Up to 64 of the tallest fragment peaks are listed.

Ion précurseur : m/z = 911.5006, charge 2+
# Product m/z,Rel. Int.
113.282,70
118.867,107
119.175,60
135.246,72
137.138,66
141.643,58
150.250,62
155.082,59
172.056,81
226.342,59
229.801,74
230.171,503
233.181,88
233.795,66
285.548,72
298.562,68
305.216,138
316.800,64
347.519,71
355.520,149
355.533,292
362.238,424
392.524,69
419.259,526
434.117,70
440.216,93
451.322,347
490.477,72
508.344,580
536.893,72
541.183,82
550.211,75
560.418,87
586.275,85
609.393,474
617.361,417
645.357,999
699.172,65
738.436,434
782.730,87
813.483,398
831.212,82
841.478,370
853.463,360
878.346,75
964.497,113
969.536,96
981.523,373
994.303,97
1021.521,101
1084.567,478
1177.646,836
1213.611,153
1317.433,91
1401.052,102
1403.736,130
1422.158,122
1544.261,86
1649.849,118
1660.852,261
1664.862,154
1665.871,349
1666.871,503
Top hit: [TMTpro]-GGPEPVQDETGK[TMTpro]
Chance of being right: 99%
Monoisotopic mass: 1820.9765 Da | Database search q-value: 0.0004 | Protein: Signal-induced proliferation-associated protein 1 (Sipa1, P46062) | Taxon: Mus musculus | Measured neutral mass: 1820.987 Da
Explained peaks: 451.322 y1, 508.344 y2, 609.393 y3, 738.436 y4, 853.463 y5, 981.523 y6, 1177.646 y8, 1403.736 y10, 362.238 b1, 419.259 b2, 645.357 b4, 841.478 b6, 969.536 b7, 1084.567 b8, 1213.611 b9, 964.497 y6-NH3, 617.361 a4, 813.483 a6, 155.082 int GP, 440.216 int PVQD, 305.216 whole tag

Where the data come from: The biological source of the sample is Mus musculus. The study examines how protein solubility (the insoluble proteome) changes in mouse white adipose tissue with aging. Soluble and insoluble tissue fractions were labeled with 18-plex TMT, pooled into one mix, and analyzed as a series of basic pH reverse phase fractions. The protease here was trypsin. The instrument was Q Exactive HF, and the fragmentation method was HCD.